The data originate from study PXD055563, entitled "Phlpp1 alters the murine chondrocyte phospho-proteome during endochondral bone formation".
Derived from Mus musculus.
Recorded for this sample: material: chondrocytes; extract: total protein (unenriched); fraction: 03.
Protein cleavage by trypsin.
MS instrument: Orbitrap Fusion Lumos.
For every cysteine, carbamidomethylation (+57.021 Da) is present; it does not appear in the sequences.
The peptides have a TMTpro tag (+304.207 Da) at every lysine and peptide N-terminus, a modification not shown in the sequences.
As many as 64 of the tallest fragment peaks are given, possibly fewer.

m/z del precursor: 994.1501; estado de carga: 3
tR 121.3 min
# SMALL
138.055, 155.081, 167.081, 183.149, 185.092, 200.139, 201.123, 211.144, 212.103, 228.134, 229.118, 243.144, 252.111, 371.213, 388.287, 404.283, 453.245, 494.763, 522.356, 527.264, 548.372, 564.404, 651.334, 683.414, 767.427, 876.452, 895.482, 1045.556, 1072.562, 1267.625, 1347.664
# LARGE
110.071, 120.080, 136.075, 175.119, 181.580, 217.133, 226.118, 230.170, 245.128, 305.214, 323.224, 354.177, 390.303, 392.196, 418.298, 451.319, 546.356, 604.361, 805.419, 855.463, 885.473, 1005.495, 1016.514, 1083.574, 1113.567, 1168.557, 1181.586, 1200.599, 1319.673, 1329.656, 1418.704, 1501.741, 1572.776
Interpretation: IQHSDMPSFATAPFFYMPQQVAY - 0.90
Modified residues: only the fixed ones | Formula: C133[13C]7H199N29[15N]2O37S2 | Monoisotopic mass: 2979.4260 Da | Cleavages seen: 9 of 22 | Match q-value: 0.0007 | Residues the ladder does not order: S4-D5, T11-Y23
Ion assignments: 418.298: b1; 546.356: b2; 683.414: b3; 885.473: b5; 1016.514: b6; 1113.567: b7; 1200.599: b8; 1347.664: b9; 1418.704: b10; 1329.656: b9-H2O; 1501.741: b11-H2O; 1572.776: b12-H2O; 390.303: a1; 1319.673: a9; 167.081: int. PS-H2O; 185.092: int. PS; 200.139: int. QV-CO; 217.133: int. PF-CO; 226.118: int. PQ; 228.134: int. QV; 245.128: int. PF; 354.177: int. PQQ; 392.196: int. PFF; 453.245: int. PQQV; 110.071: imm(H); 120.080: imm(F); 136.075: imm(Y); 305.214: tag ion